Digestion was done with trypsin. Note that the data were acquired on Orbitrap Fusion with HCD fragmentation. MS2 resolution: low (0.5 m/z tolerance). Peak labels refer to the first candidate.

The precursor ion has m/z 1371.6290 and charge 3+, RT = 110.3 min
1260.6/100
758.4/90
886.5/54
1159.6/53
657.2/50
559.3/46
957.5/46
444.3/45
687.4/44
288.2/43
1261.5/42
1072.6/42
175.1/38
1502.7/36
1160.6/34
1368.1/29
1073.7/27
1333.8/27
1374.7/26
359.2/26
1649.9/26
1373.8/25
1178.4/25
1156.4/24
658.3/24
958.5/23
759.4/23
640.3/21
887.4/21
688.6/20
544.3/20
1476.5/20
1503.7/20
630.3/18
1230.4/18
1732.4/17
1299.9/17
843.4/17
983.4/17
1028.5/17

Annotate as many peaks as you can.
y12 = 1260.6 | y7 = 758.4 | y8 = 886.5 | y11 = 1159.6 | b6 = 657.2 | y5 = 559.3 | y9 = 957.5 | y4 = 444.3 | y6 = 687.4 | y2 = 288.2 | y12 isotope = 1261.5 | y10 = 1072.6 | y1 = 175.1 | y14 = 1502.7 | y11 isotope = 1160.6 | y10 isotope = 1073.7 | y13 isotope = 1374.7 | y15 = 1649.9 | y13 = 1373.8 | b11 = 1156.4 | b6 isotope = 658.3 | y9 isotope = 958.5 | y7 isotope = 759.4 | b6-NH3 = 640.3 | y8 isotope = 887.4 | y6 isotope = 688.6 | b5 = 544.3 | b14-NH3 = 1476.5 | y14 isotope = 1503.7 | b8 = 843.4 | b10 = 1028.5

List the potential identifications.
- ANDQDIGENAQSSYDIIDGDGTALFEITSDAQAQDGVIR - very strong, 99%

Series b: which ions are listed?
b5, b6, b8, b10 and b11.

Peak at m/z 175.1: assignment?
The ion at m/z 175.1 is y1, corresponding to the last residue (R), charge 1+.